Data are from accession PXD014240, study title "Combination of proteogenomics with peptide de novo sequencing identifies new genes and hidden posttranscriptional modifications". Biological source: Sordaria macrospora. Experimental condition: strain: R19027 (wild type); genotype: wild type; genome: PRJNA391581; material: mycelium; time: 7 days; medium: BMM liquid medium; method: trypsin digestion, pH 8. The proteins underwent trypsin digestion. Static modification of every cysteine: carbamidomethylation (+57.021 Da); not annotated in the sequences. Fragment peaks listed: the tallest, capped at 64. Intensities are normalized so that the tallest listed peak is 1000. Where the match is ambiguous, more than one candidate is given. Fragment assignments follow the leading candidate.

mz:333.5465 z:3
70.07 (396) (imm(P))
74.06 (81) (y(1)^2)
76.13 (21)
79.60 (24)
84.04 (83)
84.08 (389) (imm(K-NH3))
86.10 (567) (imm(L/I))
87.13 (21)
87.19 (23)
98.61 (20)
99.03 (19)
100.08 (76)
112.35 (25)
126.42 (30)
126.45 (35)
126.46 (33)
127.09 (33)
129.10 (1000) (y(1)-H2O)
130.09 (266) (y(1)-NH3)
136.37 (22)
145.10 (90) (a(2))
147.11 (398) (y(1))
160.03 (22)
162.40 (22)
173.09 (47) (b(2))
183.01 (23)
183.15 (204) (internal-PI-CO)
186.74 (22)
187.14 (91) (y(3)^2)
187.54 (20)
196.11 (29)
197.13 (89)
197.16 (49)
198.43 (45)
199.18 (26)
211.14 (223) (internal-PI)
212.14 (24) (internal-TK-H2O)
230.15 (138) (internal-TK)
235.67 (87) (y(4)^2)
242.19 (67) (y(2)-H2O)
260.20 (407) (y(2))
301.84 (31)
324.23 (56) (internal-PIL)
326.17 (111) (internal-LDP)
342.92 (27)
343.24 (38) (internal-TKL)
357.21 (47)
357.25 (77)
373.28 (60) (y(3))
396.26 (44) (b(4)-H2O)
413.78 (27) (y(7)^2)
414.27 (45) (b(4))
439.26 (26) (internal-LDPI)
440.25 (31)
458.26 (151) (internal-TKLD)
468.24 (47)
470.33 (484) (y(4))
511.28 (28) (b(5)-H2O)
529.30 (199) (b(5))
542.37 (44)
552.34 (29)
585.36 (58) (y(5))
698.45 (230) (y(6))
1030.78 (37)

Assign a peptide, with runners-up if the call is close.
{"ATKLDPILK": "high"}

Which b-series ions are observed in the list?
b2, b4 and b5.

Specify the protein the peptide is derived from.
SCP2 domain-containing protein (SMACR_06565, A0A8S8ZZZ9), residues 110 to 118.